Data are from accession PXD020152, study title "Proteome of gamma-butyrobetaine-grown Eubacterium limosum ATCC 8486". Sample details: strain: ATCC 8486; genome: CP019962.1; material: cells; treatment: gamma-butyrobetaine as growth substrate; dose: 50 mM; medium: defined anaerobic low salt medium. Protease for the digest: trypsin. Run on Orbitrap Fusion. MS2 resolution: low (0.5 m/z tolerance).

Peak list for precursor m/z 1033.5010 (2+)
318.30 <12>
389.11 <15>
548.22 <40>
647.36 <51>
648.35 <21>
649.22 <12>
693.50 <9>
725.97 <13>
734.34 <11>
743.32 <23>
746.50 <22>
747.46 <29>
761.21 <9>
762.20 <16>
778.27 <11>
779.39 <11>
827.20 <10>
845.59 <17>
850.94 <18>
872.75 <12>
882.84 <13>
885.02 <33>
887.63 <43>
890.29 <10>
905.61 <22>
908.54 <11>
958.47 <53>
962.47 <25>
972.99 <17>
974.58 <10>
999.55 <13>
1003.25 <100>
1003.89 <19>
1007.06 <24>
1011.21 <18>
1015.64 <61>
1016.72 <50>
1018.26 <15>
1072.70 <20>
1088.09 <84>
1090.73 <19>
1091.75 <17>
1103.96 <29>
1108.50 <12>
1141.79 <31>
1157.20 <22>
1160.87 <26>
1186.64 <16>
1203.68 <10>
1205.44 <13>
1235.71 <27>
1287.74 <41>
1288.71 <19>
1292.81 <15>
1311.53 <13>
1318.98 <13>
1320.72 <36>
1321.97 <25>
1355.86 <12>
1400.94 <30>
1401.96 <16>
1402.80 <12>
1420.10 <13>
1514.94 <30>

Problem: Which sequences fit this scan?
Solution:
#1 EDGSYNIETVLVVVEDER, 0.99

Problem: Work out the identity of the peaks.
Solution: 389.11 is b4 | 548.22 is y4 | 647.36 is y5 | 746.50 is y6 | 762.20 is b7-NH3 | 779.39 is b7 | 845.59 is y7 | 890.29 is b8-H2O | 908.54 is b8 | 958.47 is y8 | 1108.50 is b10 | 1203.68 is b11-H2O | 1287.74 is y11 | 1288.71 is y11 isotope | 1320.72 is b12 | 1400.94 is y12 | 1401.96 is y12 isotope | 1514.94 is y13

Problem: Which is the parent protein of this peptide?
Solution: V-type ATP synthase alpha chain (atpA, A0AAC9QWM9), residues 170 to 187.

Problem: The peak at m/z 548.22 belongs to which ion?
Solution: m/z 548.22 corresponds to y4, i.e. the last 4 residues (EDER), charge 1+.

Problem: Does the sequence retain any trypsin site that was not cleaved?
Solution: None.